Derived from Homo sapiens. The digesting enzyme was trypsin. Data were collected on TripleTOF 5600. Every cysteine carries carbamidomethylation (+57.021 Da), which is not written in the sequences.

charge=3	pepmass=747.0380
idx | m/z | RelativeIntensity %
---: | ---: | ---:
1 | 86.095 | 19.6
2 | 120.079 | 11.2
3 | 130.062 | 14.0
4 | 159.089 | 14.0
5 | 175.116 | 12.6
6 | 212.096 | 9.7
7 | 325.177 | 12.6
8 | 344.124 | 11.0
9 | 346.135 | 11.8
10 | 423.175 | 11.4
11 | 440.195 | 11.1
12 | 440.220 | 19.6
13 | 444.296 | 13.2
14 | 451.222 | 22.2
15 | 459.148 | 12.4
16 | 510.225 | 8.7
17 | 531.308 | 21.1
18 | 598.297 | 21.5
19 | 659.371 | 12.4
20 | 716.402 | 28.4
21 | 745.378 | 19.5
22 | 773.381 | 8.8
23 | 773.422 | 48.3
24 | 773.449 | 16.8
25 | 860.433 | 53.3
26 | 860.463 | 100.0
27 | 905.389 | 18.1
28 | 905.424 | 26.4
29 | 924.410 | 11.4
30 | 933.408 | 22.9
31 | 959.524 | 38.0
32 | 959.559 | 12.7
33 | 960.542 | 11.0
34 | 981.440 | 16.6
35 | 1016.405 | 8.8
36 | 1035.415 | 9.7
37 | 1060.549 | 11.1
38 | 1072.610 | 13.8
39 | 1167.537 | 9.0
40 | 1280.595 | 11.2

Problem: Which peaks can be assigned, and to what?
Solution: 175.116 y1; 444.296 y4; 659.371 y6; 716.402 y7; 773.422 y8; 860.463 y9; 959.524 y10; 1072.610 y11; 924.410 b8; 981.440 b9; 1280.595 b11; 86.095 immonium L/I; 120.079 immonium F; 159.089 immonium W

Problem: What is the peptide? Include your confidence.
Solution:
#1 FSPNLDSYGWLVSGGQSGLVR (near certain, 99%)